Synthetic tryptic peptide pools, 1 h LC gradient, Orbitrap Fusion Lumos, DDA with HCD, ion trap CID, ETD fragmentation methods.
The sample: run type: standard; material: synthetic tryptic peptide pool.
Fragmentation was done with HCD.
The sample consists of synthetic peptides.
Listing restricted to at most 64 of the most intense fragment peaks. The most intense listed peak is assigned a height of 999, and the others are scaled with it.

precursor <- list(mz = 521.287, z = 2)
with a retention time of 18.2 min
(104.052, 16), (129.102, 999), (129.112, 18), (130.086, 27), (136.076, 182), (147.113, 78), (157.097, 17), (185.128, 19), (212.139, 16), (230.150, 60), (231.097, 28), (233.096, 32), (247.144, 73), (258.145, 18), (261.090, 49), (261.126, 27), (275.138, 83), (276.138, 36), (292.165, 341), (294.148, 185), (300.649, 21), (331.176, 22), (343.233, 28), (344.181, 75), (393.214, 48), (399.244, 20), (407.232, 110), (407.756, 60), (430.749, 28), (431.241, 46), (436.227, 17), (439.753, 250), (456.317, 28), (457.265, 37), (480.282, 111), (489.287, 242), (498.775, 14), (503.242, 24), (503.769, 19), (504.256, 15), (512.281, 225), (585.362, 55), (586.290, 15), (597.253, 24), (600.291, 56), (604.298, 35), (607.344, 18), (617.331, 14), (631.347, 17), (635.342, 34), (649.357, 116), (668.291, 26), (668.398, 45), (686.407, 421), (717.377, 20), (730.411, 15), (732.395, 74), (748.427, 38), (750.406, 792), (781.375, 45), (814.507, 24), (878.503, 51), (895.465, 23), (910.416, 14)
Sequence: YKTEIIM[Oxidation]K, 0.99
Modified residues: oxidation on M7
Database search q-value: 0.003
Peak labels: 104.052 [imm M]; 129.102 [y1-H2O]; 130.086 [y1-NH3]; 136.076 [imm Y]; 147.113 [y1]; 230.150 [y2-CH4SO]; 231.097 [int(TE)]; 261.126 [int(IM[Oxidation])]; 275.138 [b2-NH3]; 276.138 [y2-H2O]; 292.165 [b2]; 294.148 [y2]; 343.233 [y3-CH4SO]; 344.181 [int(TEI)]; 393.214 [b3]; 407.232 [y3]; 407.756 [y7-CH4SO(2+)]; 430.749 [y7-H2O(2+)]; 431.241 [y7-NH3(2+)]; 439.753 [y7(2+)]; 456.317 [y4-CH4SO]; 457.265 [int(TEII)]; 489.287 [parent-CH4SO(2+)]; 512.281 [parent-H2O(2+)]; 585.362 [y5-CH4SO]; 607.344 [a5]; 617.331 [b5-H2O]; 631.347 [y5-H2O]; 635.342 [b5]; 649.357 [y5]; 686.407 [y6-CH4SO]; 730.411 [b6-H2O]; 732.395 [y6-H2O]; 748.427 [b6]; 750.406 [y6]; 814.507 [y7-CH4SO]; 878.503 [y7]; 895.465 [b7]